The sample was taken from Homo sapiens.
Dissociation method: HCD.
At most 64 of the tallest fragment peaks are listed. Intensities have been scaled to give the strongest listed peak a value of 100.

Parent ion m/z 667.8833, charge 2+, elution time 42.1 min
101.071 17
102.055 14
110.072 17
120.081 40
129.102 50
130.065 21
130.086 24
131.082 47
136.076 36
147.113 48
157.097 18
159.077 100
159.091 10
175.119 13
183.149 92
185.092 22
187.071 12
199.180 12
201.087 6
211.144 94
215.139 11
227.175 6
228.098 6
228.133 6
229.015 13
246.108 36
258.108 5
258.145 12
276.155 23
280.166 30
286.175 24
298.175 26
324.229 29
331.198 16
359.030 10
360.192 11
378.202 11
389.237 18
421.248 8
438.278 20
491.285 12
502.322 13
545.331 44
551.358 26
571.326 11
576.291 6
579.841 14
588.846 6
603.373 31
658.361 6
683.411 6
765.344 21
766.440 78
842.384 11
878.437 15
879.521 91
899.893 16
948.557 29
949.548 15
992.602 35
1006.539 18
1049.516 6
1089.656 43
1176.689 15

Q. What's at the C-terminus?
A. Lysine (K)

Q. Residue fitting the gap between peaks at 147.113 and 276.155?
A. The spacing comes out at 129.042. That corresponds to glutamate (E), residue mass 129.043.

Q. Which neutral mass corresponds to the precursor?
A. 1333.752 Da; that is (m/z − 1.00728) times 2.

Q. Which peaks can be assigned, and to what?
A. 159.077 is b2; 211.144 is internal-PL; 183.149 is internal-PL-CO; 879.521 is y7; 766.440 is y6; 129.102 is y1-H2O; 147.113 is y1; 131.082 is a2; 545.331 is y9 2+; 1089.656 is y9; 136.076 is imm(Y); 246.108 is b3; 992.602 is y8; 603.373 is y5; 280.166 is internal-SPL-H2O; 324.229 is internal-PLL; 298.175 is internal-SPL; 130.086 is y1-NH3; 276.155 is y2; 185.092 is internal-SP; 389.237 is y3; 157.097 is internal-SP-CO; 1176.689 is y10; 102.055 is imm(E); 579.841 is y10-H2O 2+; 502.322 is y4; 491.285 is internal-LLYT; 258.145 is y2-H2O; 199.180 is internal-LL-CO; 215.139 is internal-TL; 360.192 is internal-LYT-H2O; 378.202 is internal-LYT; 588.846 is y10 2+; 228.098 is b3-H2O; 227.175 is internal-LL

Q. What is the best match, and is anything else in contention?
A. SASPLLYTLIEK (very high)

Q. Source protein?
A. Transferrin receptor protein 1 (TFRC, P02786), residues 497 to 508.

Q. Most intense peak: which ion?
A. The peak at m/z 159.077 is b2: the first 2 residues (SA), charge 1+.